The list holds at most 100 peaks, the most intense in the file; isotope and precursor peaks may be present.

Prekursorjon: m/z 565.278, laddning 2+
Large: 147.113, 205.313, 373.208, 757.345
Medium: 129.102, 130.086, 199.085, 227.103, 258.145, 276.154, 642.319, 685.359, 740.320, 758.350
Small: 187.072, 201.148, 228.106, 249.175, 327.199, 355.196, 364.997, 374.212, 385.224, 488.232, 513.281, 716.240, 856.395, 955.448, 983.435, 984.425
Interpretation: RVEAGEDPEK 99%
PTMs: none
Chemical formula: C46H76N14O19
Monoisotopic mass: 1128.5411 Da
Matched intensity: 78%
Cleavages seen: 6 of 9
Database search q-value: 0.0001
Species: Pyrococcus furiosus
Observed mass: 1128.541 Da
Residues whose order the peaks leave open: R1-E3, A4-G5
Marked peaks: 147.113 (y1) | 276.154 (y2) | 373.208 (y3) | 488.232 (y4) | 385.224 (b3) | 513.281 (b5) | 642.319 (b6) | 757.345 (b7) | 983.435 (b9) | 129.102 (y1-H2O) | 130.086 (y1-NH3) | 258.145 (y2-H2O) | 355.196 (y3-H2O) | 955.448 (y9-H2O) | 740.320 (b7-NH3) | 187.072 (GE internal) | 227.103 (PE internal) | 228.106 (PE internal M+1) | 374.212 (y3 M+1) | 758.350 (b7 M+1)

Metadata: The sample analysed here came from Pyrococcus furiosus. Experimental condition: material: His-tag affinity eluate from cell lysate; genotype: His-tagged rpoD (RNA polymerase subunit D); treatment: pulldown bait: His-tagged RNA polymerase; time: 12 hours growth; medium: half-strength SME with yeast extract, peptone, pyruvate; setting: 95 °C, anaerobic. Proteins were subjected to digestion with trypsin. The mass spectrometer used for acquisition was Q Exactive HF.